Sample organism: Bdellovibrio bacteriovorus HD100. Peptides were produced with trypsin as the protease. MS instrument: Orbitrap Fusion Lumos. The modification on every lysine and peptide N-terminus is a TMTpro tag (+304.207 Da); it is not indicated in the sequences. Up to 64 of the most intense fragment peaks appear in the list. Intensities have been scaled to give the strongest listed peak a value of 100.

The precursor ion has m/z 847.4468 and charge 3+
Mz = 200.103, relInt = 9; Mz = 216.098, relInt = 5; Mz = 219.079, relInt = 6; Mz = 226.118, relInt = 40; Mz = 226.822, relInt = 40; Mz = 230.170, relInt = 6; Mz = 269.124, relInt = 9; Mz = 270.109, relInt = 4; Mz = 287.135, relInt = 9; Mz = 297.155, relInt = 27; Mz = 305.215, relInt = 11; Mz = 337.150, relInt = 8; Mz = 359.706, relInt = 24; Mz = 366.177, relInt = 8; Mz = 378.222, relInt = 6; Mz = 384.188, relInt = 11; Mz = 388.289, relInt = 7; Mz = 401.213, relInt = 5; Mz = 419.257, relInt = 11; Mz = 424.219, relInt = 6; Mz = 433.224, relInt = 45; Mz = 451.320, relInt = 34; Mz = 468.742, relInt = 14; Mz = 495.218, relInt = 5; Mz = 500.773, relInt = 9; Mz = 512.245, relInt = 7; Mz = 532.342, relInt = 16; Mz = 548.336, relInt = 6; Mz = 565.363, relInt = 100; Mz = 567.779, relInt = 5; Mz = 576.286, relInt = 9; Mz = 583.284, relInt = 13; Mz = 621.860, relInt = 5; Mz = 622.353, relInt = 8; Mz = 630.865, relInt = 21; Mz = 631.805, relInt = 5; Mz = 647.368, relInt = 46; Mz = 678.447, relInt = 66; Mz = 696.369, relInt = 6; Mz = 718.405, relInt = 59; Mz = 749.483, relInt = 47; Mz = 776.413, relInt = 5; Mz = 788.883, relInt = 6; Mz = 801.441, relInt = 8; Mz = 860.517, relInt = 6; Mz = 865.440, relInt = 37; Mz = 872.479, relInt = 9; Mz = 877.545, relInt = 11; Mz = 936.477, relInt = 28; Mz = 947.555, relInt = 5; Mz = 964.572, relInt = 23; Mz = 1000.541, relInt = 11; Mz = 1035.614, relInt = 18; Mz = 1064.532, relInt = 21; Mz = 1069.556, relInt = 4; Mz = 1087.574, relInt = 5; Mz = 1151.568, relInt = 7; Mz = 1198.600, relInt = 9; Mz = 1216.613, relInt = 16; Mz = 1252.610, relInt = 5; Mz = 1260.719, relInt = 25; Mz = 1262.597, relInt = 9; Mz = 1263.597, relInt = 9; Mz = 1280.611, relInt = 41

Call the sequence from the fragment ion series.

The neutral mass is 2539.319 Da for the 3+ precursor at m/z 847.4468.

The y ions, taken from the C-terminus, build up from water plus a proton (19.018):
y1 451.320: +432.302 = K(+304.21)
y2 565.363: +114.043 = N
y3 678.447: +113.084 = L/I
y4 749.483: +71.036 = A
y5 877.545: +128.062 = Q
y6 964.572: +87.027 = S
y7 1035.614: +71.042 = A
y9 1260.719: +225.105 = a gap, perhaps P + Q
Gap from the last y ion to MH+: 1279.61 = a stretch that the mass alone does not identify

The b series goes from the N-terminus, and its starting value is a proton (1.007):
b1 419.257: +418.250 = N with the terminal +304.21
b2 532.342: +113.085 = L/I
b3 647.368: +115.026 = D
b4 718.405: +71.037 = A
b5 865.440: +147.035 = M(+15.99)
b6 936.477: +71.037 = A
b7 1064.532: +128.055 = Q
b8 1151.568: +87.036 = S
b9 1280.611: +129.043 = E

That gives NLDAM(ox)AQSE(225.105 Da)ASQALNK; these steps do not settle the rest. L stands for leucine or isoleucine, which have the same mass.

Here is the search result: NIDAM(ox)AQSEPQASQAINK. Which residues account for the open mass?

The gap of 225.105 is PQ, calculated 225.111.
The peptide's calculated mass is 2539.320 Da.

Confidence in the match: 0.99
Assignments: 565.36 (y2), 678.45 (y3), 718.41 (b4), 749.48 (y4), 647.37 (b3), 1280.61 (b9), 226.12 (int. PQ), 865.44 (b5), 451.32 (y1), 936.48 (b6), 297.16 (int. PQA), 1260.72 (y9), 964.57 (y6), 630.87 (y9++), 1064.53 (b7), 1035.61 (y7), 1216.61 (b9-CH4SO), 532.34 (b2), 583.28 (int. PQASQA), 419.26 (b1), 877.55 (y5), 1000.54 (b7-CH4SO), 305.22 (intact tag), 384.19 (int. PQAS), 1263.60 (b9-H2O iso1), 269.12 (int. AQS-H2O), 200.10 (int. AQ), 1262.60 (b9-H2O), 287.14 (int. AQS), 872.48 (b6-CH4SO), 622.35 (y9-NH3++), 801.44 (b5-CH4SO), 1151.57 (b8), 512.25 (int. PQASQ), 548.34 (y2-NH3), 860.52 (y5-NH3), 219.08 (int. AM(ox)), 947.56 (y6-NH3), 1252.61 (a9), 621.86 (y9-H2O++), 216.10 (int. QS), 1087.57 (b8-CH4SO)